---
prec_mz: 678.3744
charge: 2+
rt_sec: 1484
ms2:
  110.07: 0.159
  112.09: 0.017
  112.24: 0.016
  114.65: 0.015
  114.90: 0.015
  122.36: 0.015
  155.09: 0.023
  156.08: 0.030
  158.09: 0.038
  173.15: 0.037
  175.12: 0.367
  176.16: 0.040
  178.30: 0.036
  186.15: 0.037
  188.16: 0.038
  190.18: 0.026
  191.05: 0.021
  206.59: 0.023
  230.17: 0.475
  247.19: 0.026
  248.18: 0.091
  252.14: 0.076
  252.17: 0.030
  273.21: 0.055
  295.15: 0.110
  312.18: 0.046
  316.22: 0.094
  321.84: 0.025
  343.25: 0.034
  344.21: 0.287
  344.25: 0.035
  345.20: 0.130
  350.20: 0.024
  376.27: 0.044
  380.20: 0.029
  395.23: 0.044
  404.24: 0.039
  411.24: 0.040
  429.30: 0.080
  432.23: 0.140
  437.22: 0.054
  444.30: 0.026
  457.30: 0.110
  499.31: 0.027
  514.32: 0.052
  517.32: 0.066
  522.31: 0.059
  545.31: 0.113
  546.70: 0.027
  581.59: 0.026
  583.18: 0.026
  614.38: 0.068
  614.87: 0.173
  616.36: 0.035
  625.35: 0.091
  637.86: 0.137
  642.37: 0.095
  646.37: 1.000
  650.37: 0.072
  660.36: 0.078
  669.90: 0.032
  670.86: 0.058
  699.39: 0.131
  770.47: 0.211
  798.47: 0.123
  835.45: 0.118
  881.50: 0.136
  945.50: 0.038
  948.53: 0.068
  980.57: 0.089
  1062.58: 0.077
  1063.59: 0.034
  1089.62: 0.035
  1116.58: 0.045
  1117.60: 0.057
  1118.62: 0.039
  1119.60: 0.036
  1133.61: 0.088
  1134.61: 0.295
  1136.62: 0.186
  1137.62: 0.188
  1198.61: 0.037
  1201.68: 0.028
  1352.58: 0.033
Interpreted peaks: 646.37 -> precursor-CH4SO^2; 230.17 -> tag ion; 175.12 -> y1; 344.21 -> b1; 770.47 -> a6; 110.07 -> imm H; 881.50 -> b7-CH4SO; 699.39 -> b5; 798.47 -> b6; 835.45 -> y8-CH4SO; 457.30 -> b2; 295.15 -> y2-NH3; 642.37 -> b4; 316.22 -> a1; 625.35 -> b4-NH3; 980.57 -> b8-CH4SO; 429.30 -> a2; 650.37 -> y6-CH4SO; 948.53 -> y9-CH4SO; 614.38 -> a4; 514.32 -> b3; 312.18 -> y2; 411.24 -> y3; 945.50 -> b7; 158.09 -> y1-NH3; 112.09 -> imm R-NH3
Candidates: {"[TMT6plex]-NLGQGVM[Oxidation]VHR": "99%"}
PTMs: a TMT 6/10/11-plex tag on the N-terminus and oxidation on M7
Chemical formula: C54[13C]4H99N18[15N]O16S
Calculated mass: 1354.7342 Da
Precursor mass error: +0.0 ppm
Explained intensity: 55%
Backbone bonds with an ion: 9 of 9
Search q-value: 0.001
From protein: Epoxide hydrolase 1 (Ephx1, Q9D379)
Position in protein: 377-386
Neutral mass: 1354.734 Da
Termini: one end was not made by the enzyme
Order not shown by the fragments: none

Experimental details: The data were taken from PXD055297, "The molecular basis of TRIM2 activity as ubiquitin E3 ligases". Organisms in this study: Homo sapiens and Mus musculus. Experimental condition: method: TMT isobaric labelling, high pH reversed-phase fractionation, nanoLC-MS/MS DDA; fraction: fraction 11. Enzyme: trypsin. Fragmented by HCD.